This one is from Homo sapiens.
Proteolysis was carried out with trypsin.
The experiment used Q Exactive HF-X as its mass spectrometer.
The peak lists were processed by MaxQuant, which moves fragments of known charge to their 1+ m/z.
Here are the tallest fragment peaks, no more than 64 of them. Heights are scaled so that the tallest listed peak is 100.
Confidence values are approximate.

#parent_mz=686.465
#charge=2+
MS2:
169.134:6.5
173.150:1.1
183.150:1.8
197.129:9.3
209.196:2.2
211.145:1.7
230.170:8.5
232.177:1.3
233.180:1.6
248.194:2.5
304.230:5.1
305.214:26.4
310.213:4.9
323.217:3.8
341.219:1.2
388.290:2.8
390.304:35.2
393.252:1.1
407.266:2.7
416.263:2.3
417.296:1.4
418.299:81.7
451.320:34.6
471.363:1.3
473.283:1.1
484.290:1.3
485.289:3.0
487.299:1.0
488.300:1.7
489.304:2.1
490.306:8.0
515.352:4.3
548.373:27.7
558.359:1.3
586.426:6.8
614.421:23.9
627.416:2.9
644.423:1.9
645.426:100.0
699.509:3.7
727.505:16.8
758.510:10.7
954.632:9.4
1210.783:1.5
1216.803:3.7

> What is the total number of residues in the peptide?
Length: 7 residues.

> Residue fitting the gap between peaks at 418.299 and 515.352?
The step is 97.053; proline (P) has residue mass 97.053 and matches it.

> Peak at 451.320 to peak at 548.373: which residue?
They sit 97.053 apart, and that matches proline (P) (residue mass 97.053).

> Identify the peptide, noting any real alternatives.
  [TMTpro]-LPVLPPK[TMTpro] - 99%

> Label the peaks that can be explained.
169.134 = internal-PV-CO, 183.150 = internal-LP-CO, 197.129 = internal-PV, 211.145 = internal-LP, 305.214 = cleaved tag, 310.213 = internal-PVL, 390.304 = a1, 407.266 = internal-PVLP, 418.299 = b1, 451.320 = y1, 515.352 = b2, 548.373 = y2, 586.426 = a3, 614.421 = b3, 627.416 = y3-H2O, 645.426 = y3, 699.509 = a4, 727.505 = b4, 758.510 = y4, 954.632 = y6

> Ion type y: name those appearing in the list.
y1, y2, y3, y4 and y6.

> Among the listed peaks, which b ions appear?
b1, b2, b3 and b4.

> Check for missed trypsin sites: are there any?
Missed cleavages: none.

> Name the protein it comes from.
Mimecan (OGN, P20774), residues 182 to 188.